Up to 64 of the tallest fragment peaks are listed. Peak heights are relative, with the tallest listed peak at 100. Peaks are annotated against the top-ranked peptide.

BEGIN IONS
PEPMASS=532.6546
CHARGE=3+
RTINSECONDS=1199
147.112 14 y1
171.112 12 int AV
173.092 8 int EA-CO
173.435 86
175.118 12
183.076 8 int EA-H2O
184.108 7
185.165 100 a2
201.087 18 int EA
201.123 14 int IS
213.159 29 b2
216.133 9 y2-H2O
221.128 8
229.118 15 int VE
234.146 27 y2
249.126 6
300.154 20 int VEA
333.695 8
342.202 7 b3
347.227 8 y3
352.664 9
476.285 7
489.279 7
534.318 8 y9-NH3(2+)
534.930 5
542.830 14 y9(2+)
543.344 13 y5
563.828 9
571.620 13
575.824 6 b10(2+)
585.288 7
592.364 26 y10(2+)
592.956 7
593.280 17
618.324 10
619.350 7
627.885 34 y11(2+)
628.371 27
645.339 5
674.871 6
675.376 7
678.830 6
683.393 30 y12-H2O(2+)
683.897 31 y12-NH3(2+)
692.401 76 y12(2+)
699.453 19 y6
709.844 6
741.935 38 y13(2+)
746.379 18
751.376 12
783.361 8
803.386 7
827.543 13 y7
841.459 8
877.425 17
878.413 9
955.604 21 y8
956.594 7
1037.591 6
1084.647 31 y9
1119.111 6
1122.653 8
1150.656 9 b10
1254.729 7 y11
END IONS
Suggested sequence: IVEAVEQKRPVISK
Estimated probability: 99%
Monoisotopic mass: 1594.9406 Da | Mass error: +0.8 ppm | Cleavages seen: 13 of 13 | Taxon: Clostridioides difficile | Measured neutral mass: 1594.942 Da

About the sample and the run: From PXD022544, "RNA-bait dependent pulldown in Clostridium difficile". Sample: Clostridioides difficile 630. Bait RNAs coupled to adaptor-biotin streptavidin Dynabeads M-270; lysate applied, washed, eluted with LDS sample buffer; LC-MS/MS on Orbitrap Fusion. The sample: strain: 630; material: cell lysate; extract: RNA-bait pull-down eluate (streptavidin beads). Enzyme used for proteolysis: trypsin. The instrument in this experiment was Orbitrap Fusion; ions were fragmented by HCD.